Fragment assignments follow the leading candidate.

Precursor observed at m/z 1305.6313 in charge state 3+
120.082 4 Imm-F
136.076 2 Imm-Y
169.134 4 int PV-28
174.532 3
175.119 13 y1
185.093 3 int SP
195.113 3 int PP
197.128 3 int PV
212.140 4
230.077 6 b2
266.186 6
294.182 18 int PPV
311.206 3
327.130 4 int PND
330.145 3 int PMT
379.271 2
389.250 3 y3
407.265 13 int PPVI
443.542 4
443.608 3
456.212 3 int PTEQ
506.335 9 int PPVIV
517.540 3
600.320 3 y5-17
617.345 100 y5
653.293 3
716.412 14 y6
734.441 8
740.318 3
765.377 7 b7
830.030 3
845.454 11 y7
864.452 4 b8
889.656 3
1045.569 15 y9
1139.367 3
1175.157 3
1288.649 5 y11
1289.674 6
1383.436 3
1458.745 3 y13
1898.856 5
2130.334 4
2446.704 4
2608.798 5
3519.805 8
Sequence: DNEPPVIVLDYPTEQAFSPNDDGIQDSLEVPMTIR [0.90]
PTMs: none
Monoisotopic mass: 3913.8568 Da
Share of listed intensity explained: 74%
Order not shown by the fragments: D1-N2, E3-I7, L9-D22, G23-I24, Q25-D26, S27-L28, P31-M32, T33-I34

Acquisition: Sample conditions: material: cell pellet. Digest: trypsin. Data were collected on Q Exactive.